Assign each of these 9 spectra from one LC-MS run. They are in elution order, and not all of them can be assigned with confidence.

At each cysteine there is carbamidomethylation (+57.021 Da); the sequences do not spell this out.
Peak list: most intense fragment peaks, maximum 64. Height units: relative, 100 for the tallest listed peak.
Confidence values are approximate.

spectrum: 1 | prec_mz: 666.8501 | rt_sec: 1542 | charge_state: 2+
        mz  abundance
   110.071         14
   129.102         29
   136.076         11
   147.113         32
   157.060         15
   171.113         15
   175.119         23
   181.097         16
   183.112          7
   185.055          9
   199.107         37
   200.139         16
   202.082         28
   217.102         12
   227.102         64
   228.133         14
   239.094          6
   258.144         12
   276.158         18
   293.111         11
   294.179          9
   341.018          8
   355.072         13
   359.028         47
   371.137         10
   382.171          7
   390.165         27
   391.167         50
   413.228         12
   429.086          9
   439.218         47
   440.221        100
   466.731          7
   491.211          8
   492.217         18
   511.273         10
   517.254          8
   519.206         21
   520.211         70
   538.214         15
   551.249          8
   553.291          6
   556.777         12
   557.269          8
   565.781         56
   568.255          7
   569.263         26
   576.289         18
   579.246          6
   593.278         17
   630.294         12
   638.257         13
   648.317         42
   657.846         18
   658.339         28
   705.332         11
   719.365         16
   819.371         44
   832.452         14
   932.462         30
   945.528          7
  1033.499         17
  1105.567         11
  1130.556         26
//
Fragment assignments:
110.07 Imm-H
175.12 y1+
200.14 a2+
228.13 b2+
371.14 b3-NH3+
511.27 y5+
553.29 y10++
657.85 prec-H2O++
658.34 prec-NH3++
719.37 y7+
832.45 y8+
945.53 y9+
1105.57 y10+
Sequences that fit:
- QVCLLAHAHGAR, probability 90%
Further peaks fit a co-eluting peptide: SNPTLNEYHTR [z=2] - b2+ 202.08, y4+ 576.29, y5+ 705.33, y6+ 819.37, y7+ 932.46, y8+ 1033.50, y9+ 1130.56

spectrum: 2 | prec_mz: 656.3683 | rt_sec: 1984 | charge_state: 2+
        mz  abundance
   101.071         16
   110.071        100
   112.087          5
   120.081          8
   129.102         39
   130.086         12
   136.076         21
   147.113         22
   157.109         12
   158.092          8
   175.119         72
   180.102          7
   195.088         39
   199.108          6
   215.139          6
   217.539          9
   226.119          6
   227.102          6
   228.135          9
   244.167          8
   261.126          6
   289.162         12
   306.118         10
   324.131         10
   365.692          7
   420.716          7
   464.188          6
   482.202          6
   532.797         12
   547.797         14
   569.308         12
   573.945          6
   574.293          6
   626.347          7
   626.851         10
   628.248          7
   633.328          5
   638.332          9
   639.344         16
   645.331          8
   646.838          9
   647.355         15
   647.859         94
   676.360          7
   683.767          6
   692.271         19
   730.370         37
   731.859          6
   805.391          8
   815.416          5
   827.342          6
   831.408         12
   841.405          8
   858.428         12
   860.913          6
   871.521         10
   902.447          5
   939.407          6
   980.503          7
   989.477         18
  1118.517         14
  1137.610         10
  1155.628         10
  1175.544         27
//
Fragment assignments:
110.07 Imm-H
112.09 Imm-R-NH3
120.08 Imm-F
157.11 y1-H2O+
158.09 y1-NH3+
175.12 y1+
228.14 internal GVA
569.31 b10++
647.36 prec-H2O++
647.86 prec-NH3++
815.42 y6+
871.52 b8+
1137.61 b10+
1155.63 y10+
Sequences that fit:
- RGVALIFNHER, probability 90%
Further peaks fit a co-eluting peptide: HGESAWNLENR [z=2] - b2+ 195.09, y2+ 289.16, b3+ 324.13, b5+ 482.20, y5+ 645.33, y6+ 831.41, y7+ 902.45, y8+ 989.48, y9+ 1118.52, y10+ 1175.54

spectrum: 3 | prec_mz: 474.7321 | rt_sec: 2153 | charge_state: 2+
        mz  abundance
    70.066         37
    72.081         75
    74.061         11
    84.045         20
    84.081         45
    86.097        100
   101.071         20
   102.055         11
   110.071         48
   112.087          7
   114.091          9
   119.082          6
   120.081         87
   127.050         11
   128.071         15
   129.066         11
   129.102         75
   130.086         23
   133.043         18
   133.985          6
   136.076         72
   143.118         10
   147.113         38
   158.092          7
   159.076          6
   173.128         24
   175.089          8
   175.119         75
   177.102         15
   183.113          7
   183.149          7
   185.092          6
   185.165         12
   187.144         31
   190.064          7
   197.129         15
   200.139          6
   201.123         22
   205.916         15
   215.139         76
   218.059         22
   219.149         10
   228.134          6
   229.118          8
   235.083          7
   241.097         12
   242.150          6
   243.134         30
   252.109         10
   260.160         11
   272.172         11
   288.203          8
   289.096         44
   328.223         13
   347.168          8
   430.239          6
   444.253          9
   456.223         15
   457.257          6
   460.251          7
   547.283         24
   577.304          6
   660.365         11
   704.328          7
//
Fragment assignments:
86.10 Imm-L/I
112.09 Imm-R-NH3
133.04 a1+
158.09 y1-NH3+
175.12 y1+
190.06 a2+
218.06 b2+
242.15 internal GAL
289.10 b3+
347.17 y3+
460.25 y4+
547.28 y5+
660.37 y6+
Sequences that fit:
- CGALSIGDR, probability 99%

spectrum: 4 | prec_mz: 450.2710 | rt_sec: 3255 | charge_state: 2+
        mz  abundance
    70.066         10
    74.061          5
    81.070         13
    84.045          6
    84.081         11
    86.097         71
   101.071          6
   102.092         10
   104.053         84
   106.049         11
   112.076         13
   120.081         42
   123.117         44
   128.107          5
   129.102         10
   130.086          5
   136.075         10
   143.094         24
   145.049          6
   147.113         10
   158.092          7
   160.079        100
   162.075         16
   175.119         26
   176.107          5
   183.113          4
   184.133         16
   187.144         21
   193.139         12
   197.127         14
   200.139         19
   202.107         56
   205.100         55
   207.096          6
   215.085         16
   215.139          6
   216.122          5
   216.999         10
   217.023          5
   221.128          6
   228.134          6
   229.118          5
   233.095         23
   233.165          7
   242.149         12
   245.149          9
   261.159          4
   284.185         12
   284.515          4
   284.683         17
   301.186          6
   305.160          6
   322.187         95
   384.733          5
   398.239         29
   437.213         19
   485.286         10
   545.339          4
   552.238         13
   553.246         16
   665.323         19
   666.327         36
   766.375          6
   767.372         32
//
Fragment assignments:
70.07 Imm-P
84.08 Imm-K-NH3
86.10 Imm-L/I
101.07 a2+
120.08 Imm-F
129.10 y1-H2O+
130.09 y1-NH3+
147.11 y1+
242.15 b3+
301.19 y3+
398.24 y4+
Sequences that fit:
- GALFLPPGK, probability 95%

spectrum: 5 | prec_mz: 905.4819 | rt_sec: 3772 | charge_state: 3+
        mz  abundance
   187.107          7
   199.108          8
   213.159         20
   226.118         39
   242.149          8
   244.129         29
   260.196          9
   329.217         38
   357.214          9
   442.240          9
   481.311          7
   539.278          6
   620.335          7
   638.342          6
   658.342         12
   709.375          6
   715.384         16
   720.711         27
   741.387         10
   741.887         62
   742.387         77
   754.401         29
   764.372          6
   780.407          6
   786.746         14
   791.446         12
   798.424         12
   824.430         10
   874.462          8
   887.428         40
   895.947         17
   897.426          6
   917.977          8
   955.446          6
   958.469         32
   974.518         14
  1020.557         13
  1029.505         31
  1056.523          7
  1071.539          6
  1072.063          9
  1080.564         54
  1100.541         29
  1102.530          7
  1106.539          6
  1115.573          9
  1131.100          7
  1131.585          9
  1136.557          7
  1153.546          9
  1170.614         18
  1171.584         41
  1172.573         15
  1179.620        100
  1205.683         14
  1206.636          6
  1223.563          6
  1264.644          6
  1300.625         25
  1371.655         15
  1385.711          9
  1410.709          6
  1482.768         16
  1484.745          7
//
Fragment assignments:
187.11 b2+
226.12 b3-H2O+
244.13 b3+
329.22 a4+
357.21 b4+
442.24 y4+
874.46 y15++
917.98 y16++
974.52 y17++
1020.56 y9+
1071.54 y19-H2O++
1072.06 y19-NH3++
1080.56 y19++
1131.10 y20++
1170.61 y21-H2O++
1179.62 y21++
1205.68 y11+
1264.64 y23++
Sequences that fit:
- VSGLPTPDLSWQLDGKPIRPDSAHK, probability 90%
Further peaks fit a co-eluting peptide: GLGPLAEAAAAGDGAAAAGAAR [z=2] - y9+ 715.38, y11+ 887.43, y12+ 958.47, y13+ 1029.51, y14+ 1100.54, y15+ 1171.58, y16+ 1300.63, y17+ 1371.66, y18+ 1484.75

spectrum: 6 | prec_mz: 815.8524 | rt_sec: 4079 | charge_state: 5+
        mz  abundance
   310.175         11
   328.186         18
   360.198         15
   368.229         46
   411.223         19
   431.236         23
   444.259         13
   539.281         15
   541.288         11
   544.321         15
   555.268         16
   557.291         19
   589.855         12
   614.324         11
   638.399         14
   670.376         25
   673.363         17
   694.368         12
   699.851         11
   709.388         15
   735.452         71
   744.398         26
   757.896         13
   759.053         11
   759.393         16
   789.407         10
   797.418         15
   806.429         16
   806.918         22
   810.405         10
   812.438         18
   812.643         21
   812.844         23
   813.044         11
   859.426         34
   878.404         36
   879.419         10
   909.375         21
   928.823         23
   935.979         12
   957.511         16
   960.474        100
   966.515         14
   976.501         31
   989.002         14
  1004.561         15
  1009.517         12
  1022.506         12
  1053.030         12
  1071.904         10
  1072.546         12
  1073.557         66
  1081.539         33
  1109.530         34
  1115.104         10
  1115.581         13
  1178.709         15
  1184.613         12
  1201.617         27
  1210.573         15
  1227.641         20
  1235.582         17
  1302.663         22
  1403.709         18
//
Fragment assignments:
368.23 y7++
589.86 y11++
638.40 y6+
694.37 b13++
735.45 y7+
789.41 b22+++
812.44 prec-NH3^5
812.64 prec-NH3^5 M+1
812.84 prec-NH3^5 M+2
813.04 prec-NH3^5 M+3
928.82 b26+++
966.52 b27+++
1115.10 b21++
1178.71 y11+
Sequences that fit:
- NTHTGQVRGSLVHVKDTDIAVHTFLGIPFAKPPVGPLR, probability 60%

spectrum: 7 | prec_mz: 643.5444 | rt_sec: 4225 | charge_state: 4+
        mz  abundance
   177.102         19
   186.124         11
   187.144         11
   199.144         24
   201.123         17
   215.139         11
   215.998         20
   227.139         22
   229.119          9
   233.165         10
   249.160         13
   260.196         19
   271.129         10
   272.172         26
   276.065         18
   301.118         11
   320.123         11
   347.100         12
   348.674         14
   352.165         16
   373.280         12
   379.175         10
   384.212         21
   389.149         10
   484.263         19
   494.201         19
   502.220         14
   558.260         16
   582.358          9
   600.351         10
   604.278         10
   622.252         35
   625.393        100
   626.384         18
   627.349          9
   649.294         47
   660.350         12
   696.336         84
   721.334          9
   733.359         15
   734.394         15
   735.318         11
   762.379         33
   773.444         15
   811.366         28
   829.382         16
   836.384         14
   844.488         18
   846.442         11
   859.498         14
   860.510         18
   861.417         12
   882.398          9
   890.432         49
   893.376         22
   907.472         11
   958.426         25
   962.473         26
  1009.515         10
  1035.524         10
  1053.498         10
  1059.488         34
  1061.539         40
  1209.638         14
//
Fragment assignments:
271.13 y7+++
347.10 internal ACD
348.67 y6++
389.15 internal CDI
484.26 y4+
502.22 b4+
649.29 b5+
696.34 y6+
762.38 b6+
811.37 y7+
890.43 b7+
958.43 y8+
1053.50 b8+
1059.49 y9+
Sequences that fit:
- TRDEFLQYACDITFDPDTAHR, probability 99%

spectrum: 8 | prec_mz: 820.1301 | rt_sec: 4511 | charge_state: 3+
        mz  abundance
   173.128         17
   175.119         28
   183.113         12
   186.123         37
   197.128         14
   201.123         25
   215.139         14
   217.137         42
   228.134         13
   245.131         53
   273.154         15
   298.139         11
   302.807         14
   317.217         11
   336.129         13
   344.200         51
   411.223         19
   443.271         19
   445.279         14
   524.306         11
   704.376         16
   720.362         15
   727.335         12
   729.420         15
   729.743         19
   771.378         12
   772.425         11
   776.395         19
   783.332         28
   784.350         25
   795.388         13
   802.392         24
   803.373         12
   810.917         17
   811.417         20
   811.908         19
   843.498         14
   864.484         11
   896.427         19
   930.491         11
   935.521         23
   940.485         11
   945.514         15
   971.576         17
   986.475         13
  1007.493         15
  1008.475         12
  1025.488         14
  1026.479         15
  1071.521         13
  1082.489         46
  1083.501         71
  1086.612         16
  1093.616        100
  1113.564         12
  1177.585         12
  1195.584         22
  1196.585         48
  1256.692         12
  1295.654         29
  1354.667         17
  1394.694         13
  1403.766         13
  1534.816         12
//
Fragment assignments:
273.15 b3+
317.22 y3+
445.28 y4+
843.50 y8+
971.58 y9+
1086.61 y10+
1093.62 y20++
1403.77 y13+
1534.82 y14+
Sequences that fit:
- SGKPAELLKMFGIDKDAIVQAVK, probability 90%
Further peaks fit a co-eluting peptide: MIVVLGEIGGTEEYK [z=2] - b2+ 245.13, b3+ 344.20, y8+ 896.43, y10+ 1082.49, y11+ 1195.58

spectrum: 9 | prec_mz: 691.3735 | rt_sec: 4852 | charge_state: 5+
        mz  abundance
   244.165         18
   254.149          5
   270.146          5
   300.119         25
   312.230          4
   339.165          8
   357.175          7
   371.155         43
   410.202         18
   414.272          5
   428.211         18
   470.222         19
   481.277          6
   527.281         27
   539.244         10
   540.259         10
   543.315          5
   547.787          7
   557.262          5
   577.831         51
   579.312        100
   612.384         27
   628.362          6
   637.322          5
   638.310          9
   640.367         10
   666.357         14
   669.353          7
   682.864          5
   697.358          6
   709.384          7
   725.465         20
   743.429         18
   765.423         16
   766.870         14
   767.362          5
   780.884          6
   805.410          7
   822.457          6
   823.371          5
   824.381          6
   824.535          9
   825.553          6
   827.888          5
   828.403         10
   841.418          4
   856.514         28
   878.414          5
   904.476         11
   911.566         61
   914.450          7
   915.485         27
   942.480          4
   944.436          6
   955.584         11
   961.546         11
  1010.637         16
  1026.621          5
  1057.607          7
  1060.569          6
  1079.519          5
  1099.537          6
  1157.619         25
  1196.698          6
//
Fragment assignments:
481.28 y9++
547.79 b9++
666.36 y6+
697.36 b12++
765.42 y7+
828.40 b14++
961.55 y9+
Sequences that fit:
- QRPIHLSFDIDAFDPKLAPATGTPVVGGLTYR, probability 60%

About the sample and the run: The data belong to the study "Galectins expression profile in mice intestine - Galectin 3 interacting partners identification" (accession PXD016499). The sample was taken from Mus musculus. Sample details: strain: C57BL/6; material: jejunum enterocytes. Proteins were subjected to digestion with trypsin. The method of fragmentation was HCD.